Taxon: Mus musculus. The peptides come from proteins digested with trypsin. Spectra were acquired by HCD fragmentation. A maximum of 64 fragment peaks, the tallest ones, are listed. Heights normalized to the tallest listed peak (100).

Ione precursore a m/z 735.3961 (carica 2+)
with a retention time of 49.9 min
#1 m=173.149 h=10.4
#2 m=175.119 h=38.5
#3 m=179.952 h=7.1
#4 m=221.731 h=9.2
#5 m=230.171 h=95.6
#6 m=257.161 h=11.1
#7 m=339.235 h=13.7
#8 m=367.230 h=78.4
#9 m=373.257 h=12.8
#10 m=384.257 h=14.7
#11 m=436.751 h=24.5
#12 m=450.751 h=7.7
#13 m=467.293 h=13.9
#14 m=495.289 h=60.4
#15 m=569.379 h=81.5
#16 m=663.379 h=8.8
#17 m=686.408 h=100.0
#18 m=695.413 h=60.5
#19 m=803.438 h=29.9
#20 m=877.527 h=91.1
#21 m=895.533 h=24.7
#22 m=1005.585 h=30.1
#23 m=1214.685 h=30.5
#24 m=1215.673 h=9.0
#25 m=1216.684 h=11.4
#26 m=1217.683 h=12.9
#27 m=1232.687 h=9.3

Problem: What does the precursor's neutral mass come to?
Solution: 1468.778 Da, found by subtracting 1.00728 from the m/z and multiplying the difference by 2.

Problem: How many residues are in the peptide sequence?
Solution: Residues: 11.

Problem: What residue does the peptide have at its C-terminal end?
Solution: R, arginine.

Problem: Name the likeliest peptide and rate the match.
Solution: [+229.1629]-HQPAAS[+79.9663]PVVVR - secure, 99%

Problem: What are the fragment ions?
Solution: 175.12 y1 | 373.26 y3 | 569.38 y5 | 367.23 b1 | 495.29 b2 | 663.38 b4 | 257.16 y2-17 | 877.53 y9-98 | 1005.59 y10-98 | 803.44 b6-98 | 450.75 b7-98^2 | 339.24 a1 | 467.29 a2 | 686.41 parent-98^2 | 230.17 whole tag

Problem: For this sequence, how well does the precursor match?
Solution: The m/z should be 735.3950 in theory, so the error is +1.5 ppm.